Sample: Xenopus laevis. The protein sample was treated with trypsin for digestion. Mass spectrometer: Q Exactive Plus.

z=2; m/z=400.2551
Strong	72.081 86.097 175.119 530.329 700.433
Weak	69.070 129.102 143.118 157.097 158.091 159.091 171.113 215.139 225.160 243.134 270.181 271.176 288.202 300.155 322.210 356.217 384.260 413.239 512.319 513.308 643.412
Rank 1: VGIEIIR, probability 98%
PTMs: none
Formula: C36H66N10O10
Calculated mass: 798.4963 Da
Precursor error: -0.9 ppm
Backbone bonds with an ion: 5 of 6
Order not shown by the fragments: E4-I5
Peak assignments: 72.081 Imm-V, 86.097 Imm-L/I, 129.102 a2, 143.118 internal GI-CO, 157.097 b2, 158.091 y1-NH3, 171.113 internal GI, 175.119 y1, 215.139 internal IE-CO, 243.134 internal IE, 270.181 b3, 271.176 y2-NH3, 288.202 y2, 300.155 internal GIE, 322.210 y5++, 356.217 internal IEI, 384.260 y3-NH3, 413.239 internal GIEI, 512.319 y4-H2O, 530.329 y4, 643.412 y5, 700.433 y6